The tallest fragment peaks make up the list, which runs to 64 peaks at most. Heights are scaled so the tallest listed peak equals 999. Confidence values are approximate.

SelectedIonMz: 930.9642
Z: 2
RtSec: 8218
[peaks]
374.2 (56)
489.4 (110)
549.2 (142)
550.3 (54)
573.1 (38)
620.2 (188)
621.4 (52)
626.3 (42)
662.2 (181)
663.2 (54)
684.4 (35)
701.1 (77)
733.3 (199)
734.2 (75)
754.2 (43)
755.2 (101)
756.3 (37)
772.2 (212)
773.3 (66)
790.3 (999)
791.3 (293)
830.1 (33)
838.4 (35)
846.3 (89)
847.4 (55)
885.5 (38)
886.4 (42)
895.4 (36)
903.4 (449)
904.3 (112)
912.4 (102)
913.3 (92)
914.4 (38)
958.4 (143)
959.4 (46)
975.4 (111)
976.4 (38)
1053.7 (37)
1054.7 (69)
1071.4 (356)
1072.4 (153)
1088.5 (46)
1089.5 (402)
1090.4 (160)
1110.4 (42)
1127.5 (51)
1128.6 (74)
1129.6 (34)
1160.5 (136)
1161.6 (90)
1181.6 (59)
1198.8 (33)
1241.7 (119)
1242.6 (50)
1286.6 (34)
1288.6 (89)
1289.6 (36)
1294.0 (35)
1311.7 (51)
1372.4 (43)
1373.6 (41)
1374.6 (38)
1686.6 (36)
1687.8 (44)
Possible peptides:
1. AMLEQQAWIGLMDQAR | secure
Modifications: none; Protein's organism: Escherichia coli; Order not fixed by the main ion series: M2-Q5, M12-D13, Q14-A15
Annotated peaks:
374.2  y3
573.1  b5
620.2  y5
621.4  y5 isotope
701.1  b6
733.3  y6
734.2  y6 isotope
754.2  b7-H2O
755.2  b7-NH3
756.3  b7-NH3 isotope
772.2  b7
790.3  y7
791.3  y7 isotope
885.5  y8-H2O
895.4  y15²⁺
903.4  y8
904.3  y8 isotope
958.4  b8
959.4  b8 isotope
1071.4  b9
1072.4  b9 isotope
1089.5  y9
1090.4  y9 isotope
1110.4  b10-H2O
1128.6  b10
1129.6  b10 isotope
1160.5  y10
1161.6  y10 isotope
1241.7  b11
1242.6  b11 isotope
1288.6  y11
1289.6  y11 isotope
1686.6  b15
1687.8  b15 isotope

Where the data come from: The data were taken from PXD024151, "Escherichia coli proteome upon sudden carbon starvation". Source organism: Escherichia coli. The study compares the proteome of Escherichia coli in exponential growth in LB with cells that were suddenly shifted to carbon-free M9 salts for 4 hours. Each condition has two biological replicates, analysed label-free. Sample conditions: material: cells. Proteolysis was carried out with trypsin. Instrument: LTQ Orbitrap Elite; fragmentation: CID. Fragment m/z values are accurate only to about 0.5.